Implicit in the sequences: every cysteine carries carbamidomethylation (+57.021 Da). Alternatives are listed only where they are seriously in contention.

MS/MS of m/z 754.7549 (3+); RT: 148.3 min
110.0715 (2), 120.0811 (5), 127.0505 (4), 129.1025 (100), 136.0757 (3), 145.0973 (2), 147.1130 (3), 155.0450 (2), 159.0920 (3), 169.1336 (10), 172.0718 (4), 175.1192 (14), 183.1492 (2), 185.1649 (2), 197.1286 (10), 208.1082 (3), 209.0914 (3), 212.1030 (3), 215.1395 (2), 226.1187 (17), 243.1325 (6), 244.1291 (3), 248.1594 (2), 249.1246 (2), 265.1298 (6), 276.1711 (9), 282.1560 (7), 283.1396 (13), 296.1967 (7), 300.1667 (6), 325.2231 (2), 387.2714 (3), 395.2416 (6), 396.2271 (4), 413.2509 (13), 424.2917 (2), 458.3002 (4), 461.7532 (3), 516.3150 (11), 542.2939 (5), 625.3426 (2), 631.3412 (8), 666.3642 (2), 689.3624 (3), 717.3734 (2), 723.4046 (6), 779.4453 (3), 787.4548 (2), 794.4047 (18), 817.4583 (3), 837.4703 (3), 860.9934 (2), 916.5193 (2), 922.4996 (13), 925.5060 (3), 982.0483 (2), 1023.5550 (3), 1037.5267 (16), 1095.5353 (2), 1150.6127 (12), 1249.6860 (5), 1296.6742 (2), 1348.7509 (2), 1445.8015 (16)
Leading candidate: GNKIEFKPVVIDKYDEIVR [99%]
Error: +0.4 ppm
Share of listed intensity explained: 60%
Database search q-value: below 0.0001
Explained peaks:
110.0715 2 unassigned
120.0811 5 immonium F
127.0505 4 unassigned
129.1025 100 unassigned
136.0757 3 immonium Y
145.0973 2 unassigned
147.1130 3 unassigned
155.0450 2 b2-NH3
159.0920 3 unassigned
169.1336 10 int(PV-CO)
172.0718 4 b2
175.1192 14 y1
183.1492 2 unassigned
185.1649 2 unassigned
197.1286 10 int(PV)
208.1082 3 unassigned
209.0914 3 unassigned
212.1030 3 unassigned
215.1395 2 int(IE-CO)
226.1187 17 unassigned
243.1325 6 int(IE)
244.1291 3 int(DK)
248.1594 2 unassigned
249.1246 2 unassigned
265.1298 6 unassigned
276.1711 9 int(FK)
282.1560 7 b3-H2O
283.1396 13 b3-NH3
296.1967 7 int(PVV)
300.1667 6 b3
325.2231 2 int(KPV)
387.2714 3 y3
395.2416 6 b4-H2O
396.2271 4 b4-NH3
413.2509 13 b4
424.2917 2 int(KPVV)
458.3002 4 unassigned
461.7532 3 y7++
516.3150 11 y4
542.2939 5 b5
625.3426 2 y10++
631.3412 8 y5
666.3642 2 y11-NH3++
689.3624 3 b6
717.3734 2 unassigned
723.4046 6 y12++
779.4453 3 unassigned
787.4548 2 y13++
794.4047 18 y6
817.4583 3 b7
837.4703 3 unassigned
860.9934 2 y14++
916.5193 2 unassigned
922.4996 13 y7
925.5060 3 y15++
982.0483 2 y16++
1023.5550 3 unassigned
1037.5267 16 y8
1095.5353 2 unassigned
1150.6127 12 y9
1249.6860 5 y10
1296.6742 2 unassigned
1348.7509 2 y11
1445.8015 16 y12

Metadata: The sample analysed here came from Bordetella bronchiseptica. Sample conditions: material: cells; medium: Stainer-Scholte medium. For digestion, trypsin was used. Instrument for these spectra: Q Exactive.